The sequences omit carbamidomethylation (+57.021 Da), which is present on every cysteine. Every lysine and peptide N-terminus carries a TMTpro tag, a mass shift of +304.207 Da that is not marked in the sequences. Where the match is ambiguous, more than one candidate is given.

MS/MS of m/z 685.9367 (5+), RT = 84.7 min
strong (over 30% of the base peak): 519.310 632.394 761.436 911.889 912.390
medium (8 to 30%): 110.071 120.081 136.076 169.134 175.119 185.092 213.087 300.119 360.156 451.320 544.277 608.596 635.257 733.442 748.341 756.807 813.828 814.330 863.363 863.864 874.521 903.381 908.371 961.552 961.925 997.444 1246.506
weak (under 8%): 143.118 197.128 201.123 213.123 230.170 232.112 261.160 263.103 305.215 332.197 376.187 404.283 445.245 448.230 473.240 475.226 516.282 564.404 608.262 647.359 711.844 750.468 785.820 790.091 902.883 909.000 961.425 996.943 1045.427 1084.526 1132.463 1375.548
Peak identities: {"b4": 761.436, "y16²⁺ isotope": 912.390, "y16²⁺": 911.889, "b2": 519.310, "b3": 632.394, "PD internal": 213.087, "y14²⁺ isotope": 814.330, "y14²⁺": 813.828, "immonium H": 110.071, "PDF internal": 360.156, "immonium F": 120.081, "y16³⁺ isotope": 608.596, "PDFLA internal": 544.277, "b5": 874.521, "y5": 635.257, "y7": 908.371, "VP-CO internal": 169.134, "y17²⁺ isotope": 961.925, "y15²⁺ isotope": 863.864, "y16-NH3²⁺": 903.381, "b6": 961.552, "y1": 175.119, "y18²⁺ isotope": 997.444, "y6": 748.341, "y10": 1246.506, "SP internal": 185.092, "y15²⁺": 863.363, "SPD internal": 300.119, "a4": 733.442, "y12²⁺": 756.807, "y16³⁺": 608.262, "b1": 404.283, "FL internal": 261.160, "y11": 1375.548, "y17²⁺": 961.425, "VP internal": 197.128, "y8": 1045.427, "y9": 1132.463, "FLA internal": 332.197, "PDFL internal": 473.240, "DF internal": 263.103, "DFL internal": 376.187, "IS internal": 201.123, "y4": 475.226, "b27³⁺": 1084.526, "PVGGH internal": 448.230, "whole tag": 305.215, "y16-H2O²⁺": 902.883, "y18²⁺": 996.943}
Candidate sequences: {"VDLEISPDFLAVPVGGHENSHCICGNER": "firm"}
Modified residues: only the fixed ones
Elemental formula: C140[13C]7H230N40[15N]2O48S2
Mass error: +0.2 ppm
Explained intensity: 89%
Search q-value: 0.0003
Observed mass: 3424.647 Da
Order not fixed by the main ion series: P7-L10, G25-E27

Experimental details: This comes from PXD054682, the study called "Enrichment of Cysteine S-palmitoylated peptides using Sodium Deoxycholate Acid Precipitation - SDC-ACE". Species in the dataset: Acyrthosiphon pisum and Mus musculus. Recorded for this sample: material: tissue membrane protein fraction (pooled TMT mix of six tissues); tmt channels: kidney, heart, brain, liver, brown adipose tissue, white adipose tissue (2 replicates each), tissue mixture; extract: SDC-ACE enriched de-palmitoylated peptides; method: TMTpro labelling, high pH RP fractionation, Orbitrap Exploris 480, HCD; fraction: high pH fraction 05. Enzyme: trypsin. Fragmentation | HCD.